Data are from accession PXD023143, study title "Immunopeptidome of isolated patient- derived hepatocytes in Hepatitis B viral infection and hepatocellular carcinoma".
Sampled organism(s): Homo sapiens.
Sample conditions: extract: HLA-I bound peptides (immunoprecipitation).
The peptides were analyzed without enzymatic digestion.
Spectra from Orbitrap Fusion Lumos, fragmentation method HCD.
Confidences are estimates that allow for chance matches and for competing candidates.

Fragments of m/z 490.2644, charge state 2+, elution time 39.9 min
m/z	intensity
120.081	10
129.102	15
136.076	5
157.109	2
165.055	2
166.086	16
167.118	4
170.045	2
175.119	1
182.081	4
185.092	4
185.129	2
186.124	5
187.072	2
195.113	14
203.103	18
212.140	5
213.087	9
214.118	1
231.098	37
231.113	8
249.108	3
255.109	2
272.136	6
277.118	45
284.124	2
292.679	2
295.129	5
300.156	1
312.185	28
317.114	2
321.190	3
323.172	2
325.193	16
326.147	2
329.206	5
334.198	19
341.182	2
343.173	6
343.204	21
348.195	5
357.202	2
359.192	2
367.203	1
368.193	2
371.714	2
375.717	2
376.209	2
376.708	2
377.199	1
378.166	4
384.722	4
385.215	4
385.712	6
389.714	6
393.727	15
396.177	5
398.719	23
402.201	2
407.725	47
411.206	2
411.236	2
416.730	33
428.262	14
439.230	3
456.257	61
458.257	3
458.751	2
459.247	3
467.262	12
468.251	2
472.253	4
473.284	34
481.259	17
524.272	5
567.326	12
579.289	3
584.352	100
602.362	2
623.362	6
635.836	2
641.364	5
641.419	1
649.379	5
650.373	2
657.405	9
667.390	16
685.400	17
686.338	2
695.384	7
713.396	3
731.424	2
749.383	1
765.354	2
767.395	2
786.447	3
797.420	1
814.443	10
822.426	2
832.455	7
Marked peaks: {"b5": 584.352, "b4": 456.257, "b7²⁺": 407.725, "y2-H2O": 277.118, "int TE": 231.098, "b7-H2O²⁺": 398.719, "b6²⁺": 343.204, "b6-H2O²⁺": 334.198, "int TE-CO": 203.103, "b6": 685.400, "precursor-H2O²⁺": 481.259, "b6-H2O": 667.390, "y1": 166.086, "a4": 428.262, "b5-NH3": 567.326, "imm. F": 120.081, "b7": 814.443, "a6": 657.405, "int TE-H2O": 213.087, "b2": 272.136, "b3": 343.173, "y4": 524.272, "y2": 295.129, "y3": 396.177, "y3-H2O": 378.166, "a7": 786.447, "b4-NH3": 439.230, "int AL": 185.129, "int KTE-H2O": 341.182, "int KTE": 359.192, "b5²⁺": 292.679, "b3-NH3": 326.147, "b2-NH3": 255.109, "int DA": 187.072, "int DAL": 300.156, "b7-NH3": 797.420}
Peptide: RDALKTEF
Assignment confidence: 0.99
Mods: none | Chemical formula: C43H70N12O14 | Theoretical neutral mass: 978.5134 Da | Precursor error: +0.8 ppm | Matched intensity: 62% | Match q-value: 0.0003